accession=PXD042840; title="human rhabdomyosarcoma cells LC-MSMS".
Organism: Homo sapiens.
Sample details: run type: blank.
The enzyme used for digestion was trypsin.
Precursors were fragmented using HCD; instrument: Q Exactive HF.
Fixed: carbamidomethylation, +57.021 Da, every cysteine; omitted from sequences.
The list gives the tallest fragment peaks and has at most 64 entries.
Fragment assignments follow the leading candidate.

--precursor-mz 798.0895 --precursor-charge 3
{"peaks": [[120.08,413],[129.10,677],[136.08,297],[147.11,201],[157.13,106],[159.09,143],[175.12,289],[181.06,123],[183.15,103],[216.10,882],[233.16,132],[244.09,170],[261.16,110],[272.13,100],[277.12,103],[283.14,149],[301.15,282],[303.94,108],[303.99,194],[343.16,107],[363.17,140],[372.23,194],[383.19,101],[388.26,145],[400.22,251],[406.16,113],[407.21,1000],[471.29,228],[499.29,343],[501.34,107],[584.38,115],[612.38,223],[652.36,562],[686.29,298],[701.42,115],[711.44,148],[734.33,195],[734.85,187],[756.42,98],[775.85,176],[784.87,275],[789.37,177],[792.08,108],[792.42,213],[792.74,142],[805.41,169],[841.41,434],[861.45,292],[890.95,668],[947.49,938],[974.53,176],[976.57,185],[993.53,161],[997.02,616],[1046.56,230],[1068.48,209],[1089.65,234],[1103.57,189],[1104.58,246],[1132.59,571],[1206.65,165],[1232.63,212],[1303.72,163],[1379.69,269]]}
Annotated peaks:
| m/z | ion |
|---|---|
| 120.08 | imm(F) |
| 159.09 | imm(W) |
| 175.12 | y1 |
| 272.13 | GDV internal |
| 283.14 | b3-H2O |
| 301.15 | b3 |
| 372.23 | a4 |
| 383.19 | b4-NH3 |
| 400.22 | b4 |
| 407.21 | y3 |
| 471.29 | a5 |
| 499.29 | b5 |
| 584.38 | a6 |
| 612.38 | b6 |
| 711.44 | b7 |
| 734.33 | y13++ |
| 784.87 | y14++ |
| 792.08 | precursor-H2O+++ |
| 792.42 | precursor-NH3+++ |
| 841.41 | y15++ |
| 890.95 | y16++ |
| 947.49 | y17++ |
| 993.53 | b19++ |
| 997.02 | y18++ |
| 1046.56 | y19++ |
| 1068.48 | y10 |
| 1132.59 | y21++ |
Best hit: KGDVVIVLTGWRPGSGFTN(deam)TMR
Match confidence: 0.98
Backbone bonds with an ion: 11 of 21 | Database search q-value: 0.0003 | Source protein: Pyruvate kinase PKM (PKM, P14618) | Protein's organism: Homo sapiens | Observed mass: 2391.247 Da | Order not fixed by the main ion series: G2-D3, G10-R12, P13-N19, T20-M21